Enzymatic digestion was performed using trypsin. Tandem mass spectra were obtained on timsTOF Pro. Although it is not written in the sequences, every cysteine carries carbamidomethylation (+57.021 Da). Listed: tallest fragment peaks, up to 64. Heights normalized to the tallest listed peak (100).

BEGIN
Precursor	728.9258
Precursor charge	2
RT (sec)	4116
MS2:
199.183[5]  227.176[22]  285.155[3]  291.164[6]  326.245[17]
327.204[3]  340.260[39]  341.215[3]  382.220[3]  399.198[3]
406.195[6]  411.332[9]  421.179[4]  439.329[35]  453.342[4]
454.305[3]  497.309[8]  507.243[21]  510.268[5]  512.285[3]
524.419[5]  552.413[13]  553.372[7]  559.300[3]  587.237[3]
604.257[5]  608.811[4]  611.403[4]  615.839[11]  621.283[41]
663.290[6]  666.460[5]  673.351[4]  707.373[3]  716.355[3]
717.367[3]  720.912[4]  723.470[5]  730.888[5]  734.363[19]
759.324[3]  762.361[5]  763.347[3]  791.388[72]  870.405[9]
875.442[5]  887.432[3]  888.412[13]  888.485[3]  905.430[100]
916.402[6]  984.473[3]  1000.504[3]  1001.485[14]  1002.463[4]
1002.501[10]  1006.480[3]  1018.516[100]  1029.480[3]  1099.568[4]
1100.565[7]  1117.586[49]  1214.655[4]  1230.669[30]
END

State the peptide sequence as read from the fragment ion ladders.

Precursor record: m/z 728.9258 | charge 2+ | neutral mass 1455.837 Da.

Series: y; read from: C-terminus; start: water plus a proton (19.018):
y? 291.164: +272.146 = a stretch of undetermined residues
y? 406.195: +115.031 = D
y? 507.243: +101.048 = T
y? 621.283: +114.040 = N
y? 734.363: +113.080 = L/I
y? 791.388: +57.025 = G
y? 905.430: +114.042 = N
y? 1018.516: +113.086 = L/I
y? 1117.586: +99.070 = V
y? 1230.669: +113.083 = L/I
Gap between the last y ion and the whole peptide (MH+): 226.18 = a mass that would fit L/I + L/I

b-ion ladder, read starting at the N-terminus, from a single proton (1.007):
b2 227.176: +226.169 = a mass that would fit L/I + L/I
b3 340.260: +113.084 = L/I
b4 439.329: +99.069 = V
b5 552.413: +113.084 = L/I
b6 666.460: +114.047 = N
b7 723.470: +57.010 = G

Result: {226.169}LVLNGLNTD{272.146}, incomplete where a mass is shown. L is written for L/I.

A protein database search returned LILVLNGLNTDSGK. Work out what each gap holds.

LI weighs 226.168, for the gap of 226.169.
SGK weighs 272.148, for the gap of 272.146.
Peptide mass: 1455.830 Da (calculated).

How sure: 99%
Fragment matches:
mz,ion
291.164,y3
406.195,y4
507.243,y5
621.283,y6
734.363,y7
791.388,y8
905.430,y9
1018.516,y10
1117.586,y11
559.300,y11++
1230.669,y12
615.839,y12++
227.176,b2
340.260,b3
439.329,b4
552.413,b5
666.460,b6
723.470,b7
604.257,y6-NH3
716.355,y7-H2O
887.432,y9-H2O
888.412,y9-NH3
1000.504,y10-H2O
1001.485,y10-NH3
1099.568,y11-H2O
1100.565,y11-NH3
199.183,a2
411.332,a4
524.419,a5
285.155,internal-LNG
326.245,internal-ILV
327.204,internal-VLN
399.198,internal-NGLN